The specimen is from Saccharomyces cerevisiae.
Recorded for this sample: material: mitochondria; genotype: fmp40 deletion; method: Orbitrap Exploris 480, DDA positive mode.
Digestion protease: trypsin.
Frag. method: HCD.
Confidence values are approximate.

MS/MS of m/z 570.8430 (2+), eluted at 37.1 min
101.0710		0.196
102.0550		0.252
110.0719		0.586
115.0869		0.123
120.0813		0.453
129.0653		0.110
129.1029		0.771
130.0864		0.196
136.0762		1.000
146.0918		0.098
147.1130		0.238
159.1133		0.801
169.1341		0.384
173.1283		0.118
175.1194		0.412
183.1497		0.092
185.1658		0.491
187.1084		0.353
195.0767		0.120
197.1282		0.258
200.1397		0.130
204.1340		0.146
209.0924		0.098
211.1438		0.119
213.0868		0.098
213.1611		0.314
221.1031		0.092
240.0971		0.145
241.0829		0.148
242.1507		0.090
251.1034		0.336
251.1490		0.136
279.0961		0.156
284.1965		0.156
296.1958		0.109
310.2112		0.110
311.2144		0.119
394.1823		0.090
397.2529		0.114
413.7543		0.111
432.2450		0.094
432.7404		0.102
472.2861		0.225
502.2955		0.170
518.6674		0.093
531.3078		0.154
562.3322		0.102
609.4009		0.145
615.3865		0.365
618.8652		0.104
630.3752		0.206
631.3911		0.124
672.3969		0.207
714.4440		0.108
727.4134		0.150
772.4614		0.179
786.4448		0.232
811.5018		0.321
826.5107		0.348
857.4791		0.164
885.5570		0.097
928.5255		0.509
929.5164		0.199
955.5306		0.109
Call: VLAANSLPISR
Chance of being right: 99%
Modified residues: none
Elemental formula: C50H89N15O15
Calculated monoisotopic mass: 1139.6663 Da
Share of listed intensity explained: 20%
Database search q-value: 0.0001
Protein's organism: Saccharomyces cerevisiae
Precursor neutral mass: 1139.671 Da
Peak labels: 175.1194 -> y1, 472.2861 -> y4, 672.3969 -> y6, 786.4448 -> y7, 857.4791 -> y8, 928.5255 -> y9, 213.1611 -> b2, 284.1965 -> b3, 185.1658 -> a2, 562.3322 -> precursor-NH3++